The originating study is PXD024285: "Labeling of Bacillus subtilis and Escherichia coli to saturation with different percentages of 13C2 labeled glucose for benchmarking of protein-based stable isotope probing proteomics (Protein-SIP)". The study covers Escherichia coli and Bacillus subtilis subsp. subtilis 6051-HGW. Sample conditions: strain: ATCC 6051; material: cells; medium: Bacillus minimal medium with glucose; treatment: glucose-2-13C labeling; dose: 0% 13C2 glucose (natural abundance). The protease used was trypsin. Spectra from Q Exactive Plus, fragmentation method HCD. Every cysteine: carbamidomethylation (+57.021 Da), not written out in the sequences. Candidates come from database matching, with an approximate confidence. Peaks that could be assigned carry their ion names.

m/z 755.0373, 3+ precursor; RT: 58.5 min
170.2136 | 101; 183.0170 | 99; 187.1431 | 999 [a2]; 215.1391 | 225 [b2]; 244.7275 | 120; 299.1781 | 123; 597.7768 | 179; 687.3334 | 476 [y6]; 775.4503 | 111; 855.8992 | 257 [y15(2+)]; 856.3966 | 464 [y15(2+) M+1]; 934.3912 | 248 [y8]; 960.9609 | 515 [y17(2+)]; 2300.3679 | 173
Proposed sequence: TIQPLPVHTNEVSCPEEGQK (confidence 0.90)
Modified residues: only the fixed ones
Formula: C96H155N27O34S
Calculated mass: 2262.0950 Da
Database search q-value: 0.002
Protein: 6-carboxyhexanoate--CoA ligase (bioW, P53559)